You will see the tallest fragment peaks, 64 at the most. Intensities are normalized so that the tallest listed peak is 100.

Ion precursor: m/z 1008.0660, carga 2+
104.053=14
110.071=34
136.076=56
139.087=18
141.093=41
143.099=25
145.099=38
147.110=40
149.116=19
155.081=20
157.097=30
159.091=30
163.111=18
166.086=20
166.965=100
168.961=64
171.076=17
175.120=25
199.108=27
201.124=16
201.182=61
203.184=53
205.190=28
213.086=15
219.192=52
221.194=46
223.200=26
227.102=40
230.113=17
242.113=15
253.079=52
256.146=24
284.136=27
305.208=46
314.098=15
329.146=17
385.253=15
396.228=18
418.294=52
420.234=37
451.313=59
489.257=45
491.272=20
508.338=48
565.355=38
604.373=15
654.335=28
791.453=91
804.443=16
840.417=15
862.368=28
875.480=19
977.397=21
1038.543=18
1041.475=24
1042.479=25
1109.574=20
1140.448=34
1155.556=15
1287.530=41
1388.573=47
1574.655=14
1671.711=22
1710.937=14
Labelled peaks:
- 451.31: y1
- 508.34: y2
- 418.29: b1
- 604.37: b3
- 804.44: b5
- 875.48: b6
- 1038.54: b7
- 1109.57: b8
- 136.08: Y immonium
Call: [+304.2054]-IGEAEAYAVEAVGK[+304.2054]
Estimated probability: 90%
Mods: an iTRAQ 8-plex tag on the N-terminus and an iTRAQ 8-plex tag on K14; Formula: C76[13C]14H147N21[15N]2O28; Calculated monoisotopic mass: 2014.1196 Da; Mass error: -1.1 ppm; Share of listed intensity explained: 15%; Bonds covered: 8 of 13; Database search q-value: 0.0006; Protein: Flotillin-2 (C7M84_004155, A0A159YJS1); Location: 322-335; Protein's organism: Penaeus vannamei

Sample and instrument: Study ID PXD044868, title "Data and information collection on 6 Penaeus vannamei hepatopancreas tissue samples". This one is from Penaeus vannamei. Shrimp (Penaeus vannamei) were injected with dsRNA against interferon regulatory factor (PvIRF) or control EGFP dsRNA, then infected with white spot syndrome virus 12 h later. Hepatopancreas was collected 12 h after infection, pooled into three subgroups per group, and profiled by iTRAQ quantitative proteomics. The proteins underwent trypsin digestion. Recorded on Q Exactive HF.